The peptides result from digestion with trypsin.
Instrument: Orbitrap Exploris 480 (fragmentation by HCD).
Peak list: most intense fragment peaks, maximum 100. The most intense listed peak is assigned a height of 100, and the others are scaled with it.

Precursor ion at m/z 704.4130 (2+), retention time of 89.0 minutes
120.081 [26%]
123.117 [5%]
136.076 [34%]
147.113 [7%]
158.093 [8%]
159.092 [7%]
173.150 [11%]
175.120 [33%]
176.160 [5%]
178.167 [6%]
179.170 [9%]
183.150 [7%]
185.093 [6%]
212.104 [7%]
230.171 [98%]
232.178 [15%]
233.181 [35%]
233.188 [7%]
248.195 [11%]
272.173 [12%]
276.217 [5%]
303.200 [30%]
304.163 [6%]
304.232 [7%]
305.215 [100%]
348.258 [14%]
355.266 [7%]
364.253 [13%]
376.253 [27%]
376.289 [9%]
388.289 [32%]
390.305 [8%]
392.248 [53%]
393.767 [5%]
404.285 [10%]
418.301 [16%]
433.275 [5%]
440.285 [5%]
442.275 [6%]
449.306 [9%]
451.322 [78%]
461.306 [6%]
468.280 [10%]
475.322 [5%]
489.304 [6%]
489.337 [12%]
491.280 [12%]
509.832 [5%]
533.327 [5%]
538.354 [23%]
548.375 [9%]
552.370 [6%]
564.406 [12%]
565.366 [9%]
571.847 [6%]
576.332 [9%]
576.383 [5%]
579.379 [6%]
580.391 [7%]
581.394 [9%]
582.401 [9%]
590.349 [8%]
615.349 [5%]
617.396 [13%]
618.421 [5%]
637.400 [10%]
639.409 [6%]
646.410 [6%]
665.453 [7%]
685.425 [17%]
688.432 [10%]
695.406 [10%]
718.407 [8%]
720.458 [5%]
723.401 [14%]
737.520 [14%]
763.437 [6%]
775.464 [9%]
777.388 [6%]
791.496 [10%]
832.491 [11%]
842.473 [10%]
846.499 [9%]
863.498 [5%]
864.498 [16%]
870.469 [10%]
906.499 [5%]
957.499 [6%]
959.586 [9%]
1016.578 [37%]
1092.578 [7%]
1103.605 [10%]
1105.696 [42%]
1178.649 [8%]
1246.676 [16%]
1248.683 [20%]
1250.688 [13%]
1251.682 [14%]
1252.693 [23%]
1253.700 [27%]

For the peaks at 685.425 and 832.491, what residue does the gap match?
A residue mass of 147.068, that of phenylalanine (F), matches the observed gap of 147.066.

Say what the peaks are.
y(1)+ (451.322), y(2)+ (538.354), y(3)+ (685.425), y(4)+ (832.491), y(6)+ (1016.578), b(1)+ (392.248), b(2)+ (489.304), b(3)+ (576.332), b(4)+ (723.401), b(5)+ (870.469), b(6)+ (957.499), a(1)+ (364.253), a(2)+ (461.306), a(5)+ (842.473), precursor-H2O++ (695.406), immonium F (120.081), intact tag (305.215)

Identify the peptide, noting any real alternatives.
1) (tmtpro)-SPSFFSK(tmtpro): confident

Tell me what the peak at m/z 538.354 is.
The ion observed at m/z 538.354 is y(2)+. It represents the last 2 residues (SK), charge 1+.

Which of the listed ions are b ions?
b1, b2, b3, b4, b5 and b6.